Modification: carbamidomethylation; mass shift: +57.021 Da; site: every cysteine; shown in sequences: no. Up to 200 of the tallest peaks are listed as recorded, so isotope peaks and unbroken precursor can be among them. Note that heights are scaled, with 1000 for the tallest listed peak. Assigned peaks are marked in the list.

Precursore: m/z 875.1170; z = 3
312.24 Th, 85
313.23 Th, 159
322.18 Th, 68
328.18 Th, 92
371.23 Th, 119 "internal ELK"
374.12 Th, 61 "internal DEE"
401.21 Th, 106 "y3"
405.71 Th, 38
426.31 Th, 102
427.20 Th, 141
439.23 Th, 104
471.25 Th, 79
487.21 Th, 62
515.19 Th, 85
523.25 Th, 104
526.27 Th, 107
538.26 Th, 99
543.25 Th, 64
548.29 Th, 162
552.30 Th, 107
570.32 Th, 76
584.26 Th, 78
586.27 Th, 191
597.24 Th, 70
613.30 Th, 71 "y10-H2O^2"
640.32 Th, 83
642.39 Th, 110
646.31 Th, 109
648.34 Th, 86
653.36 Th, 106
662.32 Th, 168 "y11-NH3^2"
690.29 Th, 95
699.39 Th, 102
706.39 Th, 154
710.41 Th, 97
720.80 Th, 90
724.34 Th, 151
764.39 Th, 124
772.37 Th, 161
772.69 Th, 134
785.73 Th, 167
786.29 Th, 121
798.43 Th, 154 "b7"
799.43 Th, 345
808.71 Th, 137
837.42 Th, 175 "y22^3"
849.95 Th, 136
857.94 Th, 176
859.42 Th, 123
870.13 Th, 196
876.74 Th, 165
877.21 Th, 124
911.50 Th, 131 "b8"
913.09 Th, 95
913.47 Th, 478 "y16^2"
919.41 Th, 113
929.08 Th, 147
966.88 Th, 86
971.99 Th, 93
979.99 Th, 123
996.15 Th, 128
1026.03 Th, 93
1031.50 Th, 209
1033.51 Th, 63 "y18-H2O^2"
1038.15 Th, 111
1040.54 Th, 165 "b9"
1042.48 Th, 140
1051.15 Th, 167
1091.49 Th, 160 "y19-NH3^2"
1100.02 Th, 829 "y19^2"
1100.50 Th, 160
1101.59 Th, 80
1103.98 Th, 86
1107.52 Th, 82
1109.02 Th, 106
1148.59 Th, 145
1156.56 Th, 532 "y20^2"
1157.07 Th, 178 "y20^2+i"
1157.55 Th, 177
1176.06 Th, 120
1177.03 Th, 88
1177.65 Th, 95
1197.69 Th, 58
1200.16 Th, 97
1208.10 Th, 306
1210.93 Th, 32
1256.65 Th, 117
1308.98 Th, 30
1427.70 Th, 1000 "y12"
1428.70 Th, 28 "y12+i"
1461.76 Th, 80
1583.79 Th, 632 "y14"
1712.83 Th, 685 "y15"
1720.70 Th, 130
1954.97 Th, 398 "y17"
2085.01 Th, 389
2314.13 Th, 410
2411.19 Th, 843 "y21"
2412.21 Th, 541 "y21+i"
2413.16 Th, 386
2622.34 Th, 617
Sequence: LVVLDEELEGVSPDELKDELPER, 90%
Modifications: none
Backbone bonds with an ion: 10 of 22
Taxon: Mus musculus
Observed mass: 2622.329 Da

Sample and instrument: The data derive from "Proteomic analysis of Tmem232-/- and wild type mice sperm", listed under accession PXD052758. Species: Mus musculus. The sample: material: sperm from caudal epididymis; time: 8 weeks old; multiplexed genotypes: Tmem232 knockout and wild type. Cleaved with trypsin. The spectra were recorded on timsTOF Pro. The software merged each recognised isotope cluster into one peak at charge 1.